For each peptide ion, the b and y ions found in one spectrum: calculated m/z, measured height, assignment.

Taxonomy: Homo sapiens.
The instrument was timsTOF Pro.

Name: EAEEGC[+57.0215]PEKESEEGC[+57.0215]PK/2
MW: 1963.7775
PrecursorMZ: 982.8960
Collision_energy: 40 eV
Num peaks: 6
244.166 34 y2
459.172 62 b4
461.218 100 y4
676.224 36 b6
806.335 26 y7
1289.568 11 y11

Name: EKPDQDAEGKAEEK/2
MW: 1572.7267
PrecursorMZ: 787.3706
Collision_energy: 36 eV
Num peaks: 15
258.145 83 b2
355.198 16 b3
405.198 70 y3
470.225 100 b4
476.235 77 y4
598.283 41 b5
661.352 73 y6
713.310 98 b6
861.431 38 y8
913.390 36 b8
976.458 98 y9
1098.506 73 b10
1104.517 17 y10
1298.586 92 b12
1316.596 34 y12

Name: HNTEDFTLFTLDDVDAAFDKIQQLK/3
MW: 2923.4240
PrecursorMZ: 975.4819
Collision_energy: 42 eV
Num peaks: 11
516.314 54 y4
581.335 54 y10^2+
597.226 46 b5
629.398 70 y5
660.317 76 b11^2+
757.493 76 y6
872.520 50 y7
958.427 20 b8
1090.625 20 y9
1105.495 98 b9
1394.190 100 y24^2+

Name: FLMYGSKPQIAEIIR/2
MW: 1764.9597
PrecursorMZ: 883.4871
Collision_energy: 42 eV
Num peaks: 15
261.160 99 b2
392.200 100 b3
401.287 17 y3
530.330 44 y4
555.264 39 b4
601.367 67 y5
612.285 10 b5
699.317 68 b6
714.451 22 y6
827.412 42 b7
842.509 8 y7
939.562 51 y8
1067.657 30 y9
1154.689 9 y10
1211.711 35 y11

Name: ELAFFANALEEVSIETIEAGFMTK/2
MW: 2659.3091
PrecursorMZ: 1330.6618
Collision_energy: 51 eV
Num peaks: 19
243.134 36 b2
379.201 72 y3
526.269 17 y4
583.291 62 y5
608.308 61 b5
654.328 100 y6
679.345 17 b6
783.371 16 y7
793.388 41 b7
864.425 17 b8
896.455 64 y8
1106.552 100 b10
1126.545 72 y10
1239.629 42 y11
1326.661 81 y12
1334.663 34 b12
1425.729 16 y13
1554.772 42 y14
1683.815 23 y15

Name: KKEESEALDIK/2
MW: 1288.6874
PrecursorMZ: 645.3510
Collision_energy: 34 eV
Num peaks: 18
257.197 53 b2
260.197 83 y2
375.224 20 y3
386.240 69 b3
488.308 23 y4
515.282 77 b4
559.345 100 y5
602.314 23 b5
688.388 20 y6
731.357 48 b6
775.420 21 y7
802.394 40 b7
904.462 57 y8
915.478 32 b8
1030.505 20 b9
1033.505 52 y9
1143.589 38 b10
1161.600 20 y10

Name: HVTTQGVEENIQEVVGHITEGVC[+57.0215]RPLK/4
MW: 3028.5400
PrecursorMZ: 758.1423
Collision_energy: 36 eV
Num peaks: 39
237.135 34 b2
284.148 28 b5^2+
357.250 30 y3
415.239 37 y7^2+
426.714 58 b8^2+
439.230 57 b4
491.235 51 b9^2+
513.351 37 y4
530.284 18 y9^2+
548.257 34 b10^2+
567.289 53 b5
586.826 18 y10^2+
604.799 36 b11^2+
624.310 93 b6
655.356 20 y11^2+
673.381 50 y5
683.867 36 y12^2+
723.378 100 b7
733.350 18 b13^2+
733.401 76 y13^2+
772.450 36 y6
782.935 34 y14^2+
829.471 47 y7
847.456 18 y15^2+
852.421 35 b8
911.486 84 y16^2+
958.514 43 y8
968.028 51 y17^2+
981.464 20 b9
1025.049 26 y18^2+
1059.562 10 y9
1089.570 27 y19^2+
1095.506 43 b10
1129.556 14 b21^2+
1154.092 16 y20^2+
1172.646 32 y10
1208.591 38 b11
1232.137 16 y22^2+
1309.704 7 y11

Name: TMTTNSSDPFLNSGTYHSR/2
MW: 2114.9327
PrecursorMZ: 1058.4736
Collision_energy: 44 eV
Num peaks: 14
262.151 42 y2
334.143 100 b3
399.210 80 y3
435.191 46 b4
549.234 22 b5
562.273 58 y4
663.321 33 y5
720.342 55 y6
807.374 59 y7
838.325 68 b8
921.417 67 y8
1195.530 36 b11
1278.623 35 y11
1393.650 54 y12

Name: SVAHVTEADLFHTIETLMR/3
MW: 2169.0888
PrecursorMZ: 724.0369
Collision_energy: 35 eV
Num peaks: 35
258.145 45 b3
395.204 37 b4
419.243 37 y3
494.272 66 b5
500.766 66 y8^2+
512.259 53 b10^2+
520.291 45 y4
574.300 30 y9^2+
585.793 12 b11^2+
595.320 37 b6
630.842 42 y10^2+
649.334 91 y5
654.323 30 b12^2+
688.356 18 y11^2+
704.846 46 b13^2+
723.874 27 y12^2+
724.362 100 b7
762.418 58 y6
788.395 14 y13^2+
795.400 25 b8
825.910 34 b15^2+
838.919 65 y14^2+
863.466 68 y7
888.453 36 y15^2+
910.427 33 b9
956.983 13 y16^2+
992.501 37 y17^2+
998.496 24 b18^2+
1000.524 51 y8
1023.511 13 b10
1147.593 12 y9
1170.579 5 b11
1260.677 13 y10
1375.704 26 y11
1575.784 5 y13

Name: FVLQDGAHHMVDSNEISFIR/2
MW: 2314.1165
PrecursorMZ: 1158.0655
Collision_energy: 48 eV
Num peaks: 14
360.228 45 b3
435.271 100 y3
488.287 49 b4
522.303 94 y4
603.314 74 b5
635.388 51 y5
660.335 57 b6
868.431 64 b8
965.505 53 y8
1005.490 74 b9
1080.532 23 y9
1136.531 96 b10
1350.626 51 b12
1447.700 94 y12

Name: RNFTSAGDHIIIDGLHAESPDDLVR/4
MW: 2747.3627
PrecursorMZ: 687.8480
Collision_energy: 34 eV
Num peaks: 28
271.151 33 b2
387.271 57 y3
401.209 38 y7^2+
425.196 63 b8^2+
493.726 100 b9^2+
501.249 82 y9^2+
502.298 43 y4
519.267 27 b4
550.268 100 b10^2+
569.778 59 y10^2+
606.299 63 b5
606.810 73 b11^2+
626.320 61 y11^2+
663.352 58 b12^2+
712.344 37 y13^2+
714.378 53 y6
720.865 62 b13^2+
734.358 12 b7
749.376 46 b14^2+
768.886 94 y14^2+
801.410 13 y7
805.918 29 b15^2+
825.428 72 y15^2+
849.385 50 b8
930.453 23 y8
1001.490 79 y9
1115.559 26 y21^2+
1251.633 26 y11